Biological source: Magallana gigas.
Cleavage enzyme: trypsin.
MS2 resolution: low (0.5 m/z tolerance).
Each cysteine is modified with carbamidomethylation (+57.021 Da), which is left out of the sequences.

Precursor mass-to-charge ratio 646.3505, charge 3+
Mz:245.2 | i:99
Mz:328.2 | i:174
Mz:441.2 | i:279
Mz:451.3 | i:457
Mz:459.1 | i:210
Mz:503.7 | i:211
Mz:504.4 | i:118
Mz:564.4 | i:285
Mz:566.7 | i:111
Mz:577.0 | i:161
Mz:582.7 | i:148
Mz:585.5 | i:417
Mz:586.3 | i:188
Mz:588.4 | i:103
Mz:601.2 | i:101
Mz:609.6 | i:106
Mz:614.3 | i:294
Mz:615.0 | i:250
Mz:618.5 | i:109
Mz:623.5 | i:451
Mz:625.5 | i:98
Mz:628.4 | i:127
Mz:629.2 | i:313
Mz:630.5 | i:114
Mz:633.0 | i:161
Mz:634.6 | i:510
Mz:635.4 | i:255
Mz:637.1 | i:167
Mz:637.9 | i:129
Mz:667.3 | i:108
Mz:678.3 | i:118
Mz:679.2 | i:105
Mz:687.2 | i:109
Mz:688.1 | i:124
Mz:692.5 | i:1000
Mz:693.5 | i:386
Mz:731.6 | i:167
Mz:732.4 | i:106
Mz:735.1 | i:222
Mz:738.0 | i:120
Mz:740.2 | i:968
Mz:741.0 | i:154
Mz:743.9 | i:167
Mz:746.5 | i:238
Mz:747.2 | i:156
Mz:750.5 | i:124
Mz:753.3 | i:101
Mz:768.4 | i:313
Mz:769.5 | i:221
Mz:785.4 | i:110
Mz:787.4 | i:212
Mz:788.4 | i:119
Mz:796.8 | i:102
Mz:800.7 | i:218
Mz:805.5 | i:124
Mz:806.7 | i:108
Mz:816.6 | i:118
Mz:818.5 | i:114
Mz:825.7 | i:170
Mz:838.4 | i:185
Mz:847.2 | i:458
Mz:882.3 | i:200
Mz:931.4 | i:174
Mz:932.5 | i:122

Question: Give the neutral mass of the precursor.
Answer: The m/z less the proton mass (1.00728), all multiplied by 3, is 1936.030 Da.

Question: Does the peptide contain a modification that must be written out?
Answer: No, nothing to report.

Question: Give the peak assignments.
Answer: b(2) 245.2, b(4)-H2O 441.2, y(3) 451.3, y(9)++ 503.7, y(4) 564.4, y(10)++ 585.5, b(11)++ 623.5, y(5) 635.4, y(6) 692.5, y(6) isotope 693.5, y(13)++ 740.2, b(14)++ 743.9, b(7)-H2O 750.5, b(7) 768.4, y(14)++ 796.8, y(7) 805.5, b(15)++ 825.7, y(15)++ 847.2, b(16)++ 882.3, b(8) 931.4, b(8) isotope 932.5

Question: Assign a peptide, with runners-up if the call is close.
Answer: DETLPVLYSNLGALYLR, very strong

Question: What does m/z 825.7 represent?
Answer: m/z 825.7 is due to b(15)++, that is, the first 15 residues (DETLPVLYSNLGALY), charge 2+.

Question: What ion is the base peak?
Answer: The ion observed at m/z 692.5 is y(6). It represents the last 6 residues (GALYLR), charge 1+.

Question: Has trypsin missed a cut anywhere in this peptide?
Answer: Zero missed sites.